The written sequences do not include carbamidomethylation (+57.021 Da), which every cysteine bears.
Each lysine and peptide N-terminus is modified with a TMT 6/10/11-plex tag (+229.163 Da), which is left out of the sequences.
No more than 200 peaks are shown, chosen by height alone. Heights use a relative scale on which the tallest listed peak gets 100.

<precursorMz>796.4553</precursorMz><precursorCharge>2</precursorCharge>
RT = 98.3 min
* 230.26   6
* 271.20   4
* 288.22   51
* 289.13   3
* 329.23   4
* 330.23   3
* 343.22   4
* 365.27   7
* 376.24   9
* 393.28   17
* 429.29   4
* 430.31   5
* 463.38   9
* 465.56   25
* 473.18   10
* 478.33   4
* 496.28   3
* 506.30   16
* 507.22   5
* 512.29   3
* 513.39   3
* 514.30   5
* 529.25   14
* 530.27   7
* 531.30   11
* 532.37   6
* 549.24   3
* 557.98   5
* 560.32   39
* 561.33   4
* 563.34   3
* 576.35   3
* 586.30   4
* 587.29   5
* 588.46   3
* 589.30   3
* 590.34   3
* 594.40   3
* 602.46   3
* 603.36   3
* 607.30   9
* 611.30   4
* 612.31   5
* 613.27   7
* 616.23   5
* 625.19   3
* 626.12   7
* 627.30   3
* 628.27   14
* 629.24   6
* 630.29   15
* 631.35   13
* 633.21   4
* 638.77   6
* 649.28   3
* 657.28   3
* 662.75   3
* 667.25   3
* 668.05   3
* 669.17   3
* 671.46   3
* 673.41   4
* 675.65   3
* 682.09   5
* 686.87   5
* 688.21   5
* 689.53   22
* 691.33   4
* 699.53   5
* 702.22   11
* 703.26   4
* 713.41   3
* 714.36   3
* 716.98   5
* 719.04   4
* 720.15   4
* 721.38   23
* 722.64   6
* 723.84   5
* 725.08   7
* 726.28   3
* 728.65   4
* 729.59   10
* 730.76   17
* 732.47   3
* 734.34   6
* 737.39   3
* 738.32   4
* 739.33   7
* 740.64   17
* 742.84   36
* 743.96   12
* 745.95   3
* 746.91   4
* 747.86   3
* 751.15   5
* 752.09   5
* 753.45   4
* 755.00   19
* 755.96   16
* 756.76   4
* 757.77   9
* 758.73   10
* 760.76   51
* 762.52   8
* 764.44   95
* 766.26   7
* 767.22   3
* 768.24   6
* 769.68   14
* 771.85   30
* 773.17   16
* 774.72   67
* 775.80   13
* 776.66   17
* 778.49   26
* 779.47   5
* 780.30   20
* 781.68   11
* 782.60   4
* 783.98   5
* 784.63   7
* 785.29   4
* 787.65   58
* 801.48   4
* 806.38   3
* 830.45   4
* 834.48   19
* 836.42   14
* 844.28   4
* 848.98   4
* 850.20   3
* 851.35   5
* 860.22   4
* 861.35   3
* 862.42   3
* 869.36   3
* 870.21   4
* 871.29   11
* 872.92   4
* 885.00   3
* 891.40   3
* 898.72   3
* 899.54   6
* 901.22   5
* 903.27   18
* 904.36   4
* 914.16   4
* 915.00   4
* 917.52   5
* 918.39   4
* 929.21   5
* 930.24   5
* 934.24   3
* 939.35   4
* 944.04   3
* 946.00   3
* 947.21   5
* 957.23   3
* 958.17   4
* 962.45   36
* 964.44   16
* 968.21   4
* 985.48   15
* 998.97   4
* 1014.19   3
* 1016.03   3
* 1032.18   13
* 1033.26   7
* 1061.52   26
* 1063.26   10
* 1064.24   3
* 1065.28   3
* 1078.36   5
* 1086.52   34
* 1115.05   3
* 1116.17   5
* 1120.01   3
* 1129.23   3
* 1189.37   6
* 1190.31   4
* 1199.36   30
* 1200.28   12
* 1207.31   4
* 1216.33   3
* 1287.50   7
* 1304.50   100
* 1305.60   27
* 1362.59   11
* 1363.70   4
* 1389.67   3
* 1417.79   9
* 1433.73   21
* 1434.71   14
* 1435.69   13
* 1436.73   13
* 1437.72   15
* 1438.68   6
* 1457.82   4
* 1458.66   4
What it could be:
* YLTNLQVQDLR (99%)
Modified residues: only the fixed ones; Chemical formula: C68[13C]4H119N18[15N]O21; Error: +1.8 ppm; Share of listed intensity explained: 26%; Bond coverage: 9 of 10; Source protein: Testis-specific Y-encoded-like protein 2 (TSPYL2, Q9H2G4); Position in protein: 290-300; Organism: Homo sapiens; Residues the ladder does not order: Q8-D9
Labelled peaks:
288.22: y2
365.27: a1
393.28: b1
478.33: a2
506.30: b2
507.22: b2+i
531.30: y4
589.30: b3-H2O
607.30: b3
612.31: y5-H2O
613.27: y5-NH3
630.29: y5
721.38: b4
787.65: precursor-H2O^2
834.48: b5
871.29: y7
962.45: b6
985.48: y8
1061.52: b7
1086.52: y9
1304.50: b9
1305.60: b9+i
1417.79: b10

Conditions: Sample source (organism): Homo sapiens. Sample details: run type: fraction series; material: hiPSC-derived pancreatic endocrine cells and adult pancreatic islets (mixed in TMT pool); extract: basic pH reversed-phase peptide fraction. Protease used: trypsin. These are CID spectra acquired on Orbitrap Fusion. Low-resolution MS/MS; allow 0.5 m/z on fragment masses.